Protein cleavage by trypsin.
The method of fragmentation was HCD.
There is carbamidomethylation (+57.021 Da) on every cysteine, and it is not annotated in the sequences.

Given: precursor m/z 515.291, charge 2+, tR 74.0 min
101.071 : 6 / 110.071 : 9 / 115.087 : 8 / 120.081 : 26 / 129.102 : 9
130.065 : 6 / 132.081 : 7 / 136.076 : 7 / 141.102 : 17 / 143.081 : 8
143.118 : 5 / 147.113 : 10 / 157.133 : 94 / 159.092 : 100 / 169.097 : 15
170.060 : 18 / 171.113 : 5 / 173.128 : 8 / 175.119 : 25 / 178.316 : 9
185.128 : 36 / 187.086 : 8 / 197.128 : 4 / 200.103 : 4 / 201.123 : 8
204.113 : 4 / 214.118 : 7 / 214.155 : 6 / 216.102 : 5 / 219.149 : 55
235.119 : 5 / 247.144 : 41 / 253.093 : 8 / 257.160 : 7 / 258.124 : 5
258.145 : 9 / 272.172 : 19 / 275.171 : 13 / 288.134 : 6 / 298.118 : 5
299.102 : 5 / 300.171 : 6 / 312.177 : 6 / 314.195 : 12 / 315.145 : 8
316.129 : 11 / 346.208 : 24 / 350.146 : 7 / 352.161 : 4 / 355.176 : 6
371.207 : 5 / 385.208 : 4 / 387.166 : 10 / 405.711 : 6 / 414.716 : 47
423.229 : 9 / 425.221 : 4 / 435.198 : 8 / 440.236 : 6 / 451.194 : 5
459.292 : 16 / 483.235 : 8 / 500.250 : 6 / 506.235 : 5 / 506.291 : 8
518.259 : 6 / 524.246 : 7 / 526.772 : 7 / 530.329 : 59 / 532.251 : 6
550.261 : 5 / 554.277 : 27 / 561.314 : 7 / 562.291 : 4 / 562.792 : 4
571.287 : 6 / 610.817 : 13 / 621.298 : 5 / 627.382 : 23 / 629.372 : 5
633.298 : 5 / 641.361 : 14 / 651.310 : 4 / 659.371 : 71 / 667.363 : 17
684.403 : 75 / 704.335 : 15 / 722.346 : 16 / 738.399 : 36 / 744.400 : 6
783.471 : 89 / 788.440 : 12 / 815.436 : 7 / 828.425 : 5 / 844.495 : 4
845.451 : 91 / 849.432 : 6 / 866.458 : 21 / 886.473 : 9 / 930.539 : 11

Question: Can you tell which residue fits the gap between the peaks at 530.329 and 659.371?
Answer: Spacing 129.042 -> glutamate (E), residue mass 129.043.

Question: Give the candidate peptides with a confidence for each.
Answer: ALWEALAQK
Est. probability: 99%

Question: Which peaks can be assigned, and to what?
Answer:
101.071: immonium Q
129.102: y1-H2O
147.113: y1
157.133: a2
159.092: immonium W
185.128: b2
200.103: internal AQ
257.160: y2-H2O
258.145: y2-NH3
275.171: y2
288.134: internal WE-CO
298.118: internal WE-H2O
300.171: internal LW
316.129: internal WE
346.208: y3
371.207: b3
385.208: internal EALA
387.166: internal WEA
414.716: y7-NH3(2+)
423.229: y7(2+)
459.292: y4
500.250: b4
530.329: y5
571.287: b5
641.361: y6-H2O
659.371: y6
828.425: y7-NH3
845.451: y7
Apparently also in the isolation window: TPHDVTALPAWQALNQHR, charge 4, m/z 514.52; its peaks: y1 175.119, y2 312.177, y3 440.236, b4 451.194, b5 550.261, y4 554.277, b6 651.310, y5 667.363, b7 722.346, y6 738.399, y7 866.458